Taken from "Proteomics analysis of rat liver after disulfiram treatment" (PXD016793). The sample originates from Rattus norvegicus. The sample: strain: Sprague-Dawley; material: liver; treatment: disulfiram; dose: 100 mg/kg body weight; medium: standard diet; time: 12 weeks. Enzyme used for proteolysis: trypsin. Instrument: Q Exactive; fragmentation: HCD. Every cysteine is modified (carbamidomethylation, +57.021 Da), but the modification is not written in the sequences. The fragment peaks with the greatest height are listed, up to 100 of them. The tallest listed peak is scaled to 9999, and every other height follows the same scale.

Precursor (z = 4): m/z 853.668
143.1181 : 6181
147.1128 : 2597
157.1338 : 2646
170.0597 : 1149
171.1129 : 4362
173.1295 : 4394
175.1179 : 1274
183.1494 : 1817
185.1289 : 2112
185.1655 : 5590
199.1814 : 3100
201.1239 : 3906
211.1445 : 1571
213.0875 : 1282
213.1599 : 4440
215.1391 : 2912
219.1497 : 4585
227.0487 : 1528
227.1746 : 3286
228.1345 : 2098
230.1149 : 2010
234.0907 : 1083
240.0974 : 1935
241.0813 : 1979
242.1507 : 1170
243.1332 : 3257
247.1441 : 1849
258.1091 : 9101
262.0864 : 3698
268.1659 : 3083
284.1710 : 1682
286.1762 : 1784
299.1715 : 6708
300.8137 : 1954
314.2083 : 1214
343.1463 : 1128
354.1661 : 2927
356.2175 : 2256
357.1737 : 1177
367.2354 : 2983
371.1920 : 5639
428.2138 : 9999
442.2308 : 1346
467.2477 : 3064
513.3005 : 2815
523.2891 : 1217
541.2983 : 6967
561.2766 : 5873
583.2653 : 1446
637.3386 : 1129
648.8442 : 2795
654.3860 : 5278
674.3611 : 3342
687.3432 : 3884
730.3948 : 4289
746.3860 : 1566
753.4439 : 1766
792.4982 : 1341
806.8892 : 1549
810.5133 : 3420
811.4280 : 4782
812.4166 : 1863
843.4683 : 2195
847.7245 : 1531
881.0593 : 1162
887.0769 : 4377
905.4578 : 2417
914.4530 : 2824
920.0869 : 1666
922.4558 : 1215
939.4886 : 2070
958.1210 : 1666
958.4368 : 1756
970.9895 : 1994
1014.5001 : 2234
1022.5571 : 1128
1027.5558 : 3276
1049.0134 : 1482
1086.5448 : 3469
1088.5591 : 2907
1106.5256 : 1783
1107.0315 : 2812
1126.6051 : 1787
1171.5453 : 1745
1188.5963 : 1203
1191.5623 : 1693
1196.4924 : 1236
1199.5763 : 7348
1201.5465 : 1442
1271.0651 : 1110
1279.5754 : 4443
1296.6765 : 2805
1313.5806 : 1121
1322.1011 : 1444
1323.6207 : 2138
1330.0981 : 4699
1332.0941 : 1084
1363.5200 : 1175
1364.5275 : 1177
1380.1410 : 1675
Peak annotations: 143.1181 a2, 147.1128 y1, 171.1129 b2, 284.1710 y2, 299.1715 b3, 314.2083 internal LVT, 356.2175 internal ELL, 357.1737 internal VQE, 371.1920 internal QEL, 428.2138 b4, 513.3005 a5, 523.2891 b5-H2O, 541.2983 b5, 561.2766 y5, 648.8442 y11 2+, 654.3860 b6, 674.3611 y6, 753.4439 b7, 811.4280 y7, 887.0769 y23 3+, 905.4578 y15 2+, 920.0869 y24 3+, 922.4558 y8-NH3, 939.4886 y8, 1049.0134 y18 2+, 1086.5448 y9, 1106.5256 y19 2+, 1107.0315 b20 2+, 1199.5763 y21 2+, 1271.0651 y22-NH3 2+, 1279.5754 y22 2+, 1296.6765 y11, 1330.0981 y23 2+
Best candidate: AVQELLVTCGEDTADRPEMPIFQHIGYGHK [0.99]
PTMs: only the fixed ones
Formula: C149H231N41O47S2
Matched intensity: 43%
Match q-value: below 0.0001
Taxon: Rattus norvegicus
Neutral mass: 3410.643 Da
Residues whose order the peaks leave open: A1-V2, G10-E11, T13-D15, R16-M19, G26-G28